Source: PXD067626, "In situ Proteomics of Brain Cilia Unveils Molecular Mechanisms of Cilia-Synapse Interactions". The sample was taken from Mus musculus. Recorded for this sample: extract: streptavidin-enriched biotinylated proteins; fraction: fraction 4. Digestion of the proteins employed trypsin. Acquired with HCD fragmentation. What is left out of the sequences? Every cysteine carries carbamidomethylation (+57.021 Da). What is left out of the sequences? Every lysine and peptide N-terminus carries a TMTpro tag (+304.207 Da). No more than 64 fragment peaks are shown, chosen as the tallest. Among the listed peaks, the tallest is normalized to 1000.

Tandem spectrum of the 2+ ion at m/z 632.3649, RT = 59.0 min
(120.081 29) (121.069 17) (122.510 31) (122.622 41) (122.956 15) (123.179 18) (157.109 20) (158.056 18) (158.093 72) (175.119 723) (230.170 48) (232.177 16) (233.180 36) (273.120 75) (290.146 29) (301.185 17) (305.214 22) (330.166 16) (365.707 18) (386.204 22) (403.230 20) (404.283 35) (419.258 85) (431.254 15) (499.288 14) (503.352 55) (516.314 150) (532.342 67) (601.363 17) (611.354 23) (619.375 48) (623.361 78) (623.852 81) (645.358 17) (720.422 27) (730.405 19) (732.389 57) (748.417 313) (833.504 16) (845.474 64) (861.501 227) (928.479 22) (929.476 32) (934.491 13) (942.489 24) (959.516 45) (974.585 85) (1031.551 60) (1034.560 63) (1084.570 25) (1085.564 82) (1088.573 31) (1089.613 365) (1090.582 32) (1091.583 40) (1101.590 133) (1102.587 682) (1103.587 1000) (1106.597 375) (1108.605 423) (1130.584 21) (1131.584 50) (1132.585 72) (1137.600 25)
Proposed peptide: NLSELIDR 0.99
Modified residues: only the fixed ones
Calculated monoisotopic mass: 1262.7155 Da
Error: -0.2 ppm
Intensity explained: 43%
Bond coverage: 7 of 7
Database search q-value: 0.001
Species: Mus musculus
Order not fixed by the main ion series: none
Identified fragments: 175.119 -> y(1), 1089.613 -> b(7), 748.417 -> b(4), 861.501 -> b(5), 516.314 -> y(4), 974.585 -> b(6), 419.258 -> b(1), 623.852 -> parent-NH3 2+, 623.361 -> parent-H2O 2+, 273.120 -> y(2)-NH3, 158.093 -> y(1)-NH3, 532.342 -> b(2), 845.474 -> y(7), 732.389 -> y(6), 619.375 -> b(3), 290.146 -> y(2), 720.422 -> a(4), 386.204 -> y(3)-NH3, 305.214 -> cleaved tag, 403.230 -> y(3), 157.109 -> y(1)-H2O, 730.405 -> b(4)-H2O, 645.358 -> y(5), 601.363 -> b(3)-H2O, 330.166 -> internal-LSE, 833.504 -> a(5), 499.288 -> y(4)-NH3